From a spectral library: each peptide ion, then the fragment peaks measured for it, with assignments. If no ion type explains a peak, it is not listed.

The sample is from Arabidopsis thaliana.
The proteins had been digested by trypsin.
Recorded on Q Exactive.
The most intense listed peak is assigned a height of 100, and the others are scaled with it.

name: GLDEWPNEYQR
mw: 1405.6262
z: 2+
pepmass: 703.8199
  m/z (Th)  INTENSITY annotation
================================
   101.072         11 Q immonium
   102.055          9 E immonium
   136.076         35 Y immonium
   143.118         35         a2
   158.092          1     y1-NH3
   159.092         35 W immonium
   171.113         27         b2
   175.119         28         y1
   212.103          6 internal PN
   217.080          3 internal DE-CO
   245.076         17 internal DE
   286.140         20         b3
   341.145          6 internal PNE
   466.240          9         y3
   595.290          3         y4
   709.333          3         y5
   789.347          4     y6-NH3
   806.380        100         y6
   992.456         13         y7
  1236.521          1         y9
$$$$
Match confidence: 0.99